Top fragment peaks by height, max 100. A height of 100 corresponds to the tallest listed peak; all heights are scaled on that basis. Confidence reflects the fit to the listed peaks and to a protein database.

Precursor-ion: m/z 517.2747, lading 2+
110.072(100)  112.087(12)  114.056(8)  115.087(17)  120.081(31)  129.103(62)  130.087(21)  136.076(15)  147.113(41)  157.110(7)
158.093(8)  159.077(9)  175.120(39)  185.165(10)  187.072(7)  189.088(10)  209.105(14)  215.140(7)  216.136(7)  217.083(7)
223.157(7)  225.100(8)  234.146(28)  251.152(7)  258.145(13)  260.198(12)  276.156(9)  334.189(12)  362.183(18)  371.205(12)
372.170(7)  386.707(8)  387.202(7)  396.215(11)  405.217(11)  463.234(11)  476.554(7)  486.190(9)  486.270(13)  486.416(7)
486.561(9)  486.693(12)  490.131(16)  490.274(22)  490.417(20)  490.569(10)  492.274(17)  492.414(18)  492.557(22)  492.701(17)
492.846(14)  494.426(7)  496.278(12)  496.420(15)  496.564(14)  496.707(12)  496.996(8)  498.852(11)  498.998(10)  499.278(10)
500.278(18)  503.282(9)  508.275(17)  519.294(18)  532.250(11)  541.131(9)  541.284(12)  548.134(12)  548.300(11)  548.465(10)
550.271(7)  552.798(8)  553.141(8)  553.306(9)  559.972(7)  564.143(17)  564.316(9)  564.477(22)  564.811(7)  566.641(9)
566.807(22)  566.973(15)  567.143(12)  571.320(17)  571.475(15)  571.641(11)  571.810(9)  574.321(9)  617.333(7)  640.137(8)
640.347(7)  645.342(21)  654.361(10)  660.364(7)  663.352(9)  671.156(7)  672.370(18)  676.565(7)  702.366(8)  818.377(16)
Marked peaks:
- 110.072: imm. H
- 129.103: y_1-H2O
- 130.087: y_1-NH3
- 147.113: y_1
- 216.136: y_2-H2O
- 234.146: y_2
- 334.189: a_3
- 362.183: b_3
- 371.205: y_3
- 396.215: y_7-H2O 2+
- 405.217: y_7 2+
- 463.234: b_4
- 508.275: precursor-H2O 2+
- 532.250: b_5-H2O
- 550.271: b_5
- 553.306: y_5-H2O
- 571.320: y_5
- 645.342: b_6-H2O
- 654.361: y_6-H2O
- 663.352: b_6
- 672.370: y_6
ID: [Gln->pyro-Glu]-QLHTSLHSK
Chance of being right: 99%
Alternative assignments: none in contention
Mods: cyclisation to pyroglutamate on the N-terminus
Molecular formula: C45H72N14O14
Error: -0.4 ppm
Explained intensity: 33%

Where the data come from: Peptides were generated by digestion with trypsin. Which fragmentation method? HCD.